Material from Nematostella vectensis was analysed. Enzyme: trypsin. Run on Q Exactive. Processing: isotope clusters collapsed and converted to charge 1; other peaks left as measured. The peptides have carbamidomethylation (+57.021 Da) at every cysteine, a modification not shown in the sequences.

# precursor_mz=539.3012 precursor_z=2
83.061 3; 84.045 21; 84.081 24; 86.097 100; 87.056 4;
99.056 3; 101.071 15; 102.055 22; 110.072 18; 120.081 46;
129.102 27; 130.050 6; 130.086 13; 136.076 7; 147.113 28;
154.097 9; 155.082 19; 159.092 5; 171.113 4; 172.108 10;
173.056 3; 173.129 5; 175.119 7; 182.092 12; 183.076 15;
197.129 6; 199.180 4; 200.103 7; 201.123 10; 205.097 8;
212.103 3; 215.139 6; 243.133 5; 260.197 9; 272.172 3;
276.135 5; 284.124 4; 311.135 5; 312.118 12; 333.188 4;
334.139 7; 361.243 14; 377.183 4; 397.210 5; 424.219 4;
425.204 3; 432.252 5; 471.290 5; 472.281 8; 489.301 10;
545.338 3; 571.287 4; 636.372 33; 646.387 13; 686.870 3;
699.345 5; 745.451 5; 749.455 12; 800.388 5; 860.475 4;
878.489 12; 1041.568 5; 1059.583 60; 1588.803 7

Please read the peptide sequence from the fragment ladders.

Converting the precursor at m/z 539.3012 (2+) to neutral mass gives 1076.588 Da.

From a start of water plus a proton (19.018), the y ions read from the C-terminal end:
y1 147.113: +128.095 = K
y2 260.197: +113.084 = L/I
y3 361.243: +101.046 = T
y4 489.301: +128.058 = Q
y5 636.372: +147.071 = F
y6 749.455: +113.083 = L/I
y7 878.489: +129.034 = E
From the last y ion to the intact peptide (MH+): 199.11 = possibly A + Q (order not shown)

Combined: <gap 199.11>ELFQTLK. These steps give only the mass of each gap. L is written for L/I.

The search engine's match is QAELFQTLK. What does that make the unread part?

Gap 199.11 -> QA (199.096)
The whole peptide comes to 1076.587 Da, against 1076.588 measured.

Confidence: 0.99
Peak assignments:
84.045  imm E-H2O
84.081  imm K-NH3
86.097  imm L/I
101.071  a1+
102.055  imm E
120.081  imm F
129.102  y1-H2O+
130.086  y1-NH3+
147.113  y1+
172.108  a2+
182.092  b2-H2O+
183.076  b2-NH3+
197.129  int TL-H2O
200.103  b2+
215.139  int TL
243.133  int EL
260.197  y2+
276.135  int FQ
311.135  b3-H2O+
312.118  b3-NH3+
361.243  y3+
377.183  int FQT
424.219  b4-H2O+
425.204  b4-NH3+
471.290  y4-H2O+
472.281  y4-NH3+
489.301  y4+
571.287  b5-H2O+
636.372  y5+
699.345  b6-H2O+
749.455  y6+
800.388  b7-H2O+
878.489  y7+